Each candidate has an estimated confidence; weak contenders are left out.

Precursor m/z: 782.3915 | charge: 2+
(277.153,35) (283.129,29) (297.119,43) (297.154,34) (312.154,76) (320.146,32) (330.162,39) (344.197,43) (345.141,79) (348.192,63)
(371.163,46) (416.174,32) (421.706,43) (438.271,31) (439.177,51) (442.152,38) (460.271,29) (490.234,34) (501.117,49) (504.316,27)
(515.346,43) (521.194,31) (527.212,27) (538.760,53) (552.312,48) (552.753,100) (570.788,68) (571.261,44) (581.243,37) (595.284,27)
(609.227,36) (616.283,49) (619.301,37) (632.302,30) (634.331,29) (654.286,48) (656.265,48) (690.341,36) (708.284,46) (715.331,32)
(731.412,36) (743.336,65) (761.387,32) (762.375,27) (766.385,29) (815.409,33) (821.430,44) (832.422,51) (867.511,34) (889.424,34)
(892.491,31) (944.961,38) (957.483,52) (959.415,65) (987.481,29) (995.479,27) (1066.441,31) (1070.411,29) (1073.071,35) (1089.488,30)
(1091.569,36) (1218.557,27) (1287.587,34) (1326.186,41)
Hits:
#1 TENAGQAAVDFISQL (probable)
Chemical formula: C67H106N18O25; Theoretical neutral mass: 1562.7577 Da; Mass error: +6.9 ppm; Intensity explained: 18%; Bonds covered: 6 of 14; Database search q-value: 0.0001; Order taken from the database: T1-N3, Q6-A7, V9-F11, I12-L15
Interpreted peaks: 330.162 = y3-NH3 | 345.141 = b3 | 416.174 = b4 | 460.271 = y4 | 654.286 = b7-H2O | 715.331 = a8 | 743.336 = b8 | 821.430 = y7 | 892.491 = y8 | 1091.569 = y10 | 1287.587 = b13-NH3

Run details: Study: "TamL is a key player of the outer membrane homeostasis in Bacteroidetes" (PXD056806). The sample was obtained from Flavobacterium johnsoniae. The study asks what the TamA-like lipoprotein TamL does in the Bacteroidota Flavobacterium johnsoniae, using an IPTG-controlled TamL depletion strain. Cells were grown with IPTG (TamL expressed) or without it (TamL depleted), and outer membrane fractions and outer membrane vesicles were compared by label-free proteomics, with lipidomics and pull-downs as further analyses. The sample: medium: CYE medium. Digestion enzyme: trypsin. The instrument was timsTOF Pro.